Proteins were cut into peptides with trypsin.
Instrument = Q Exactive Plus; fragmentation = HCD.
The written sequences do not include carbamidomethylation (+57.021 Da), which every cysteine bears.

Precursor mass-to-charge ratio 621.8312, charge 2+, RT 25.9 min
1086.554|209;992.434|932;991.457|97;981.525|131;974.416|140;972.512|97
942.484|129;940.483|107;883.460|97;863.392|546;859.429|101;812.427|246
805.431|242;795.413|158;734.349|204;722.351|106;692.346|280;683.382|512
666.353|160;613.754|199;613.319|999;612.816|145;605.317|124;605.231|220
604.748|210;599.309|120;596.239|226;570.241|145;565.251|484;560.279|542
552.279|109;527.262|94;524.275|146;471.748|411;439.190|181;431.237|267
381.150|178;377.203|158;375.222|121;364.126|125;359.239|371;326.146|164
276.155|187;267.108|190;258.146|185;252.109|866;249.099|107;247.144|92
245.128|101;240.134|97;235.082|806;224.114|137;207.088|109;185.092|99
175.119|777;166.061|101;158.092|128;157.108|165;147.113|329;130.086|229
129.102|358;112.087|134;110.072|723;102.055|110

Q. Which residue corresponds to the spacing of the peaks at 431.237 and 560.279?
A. The gap equals 129.042 and corresponds to glutamate (E), which has a residue mass of 129.043.

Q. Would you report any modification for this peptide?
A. No, none to report.

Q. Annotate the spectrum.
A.
175.12	y1+
431.24	y4+
560.28	y5+
859.43	y8+
972.51	y9+
1086.55	y10+
683.38	b6+
812.43	b7+
883.46	b8+
940.48	b9+
157.11	y1-H2O+
158.09	y1-NH3+
666.35	b6-NH3+
613.32	p-NH3++
102.06	imm. E
112.09	imm. R-NH3

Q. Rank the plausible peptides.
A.
  RNLALDEAGQR	99%

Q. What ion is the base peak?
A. Identity of m/z 613.319: p-NH3++ - the whole peptide after loss of ammonia.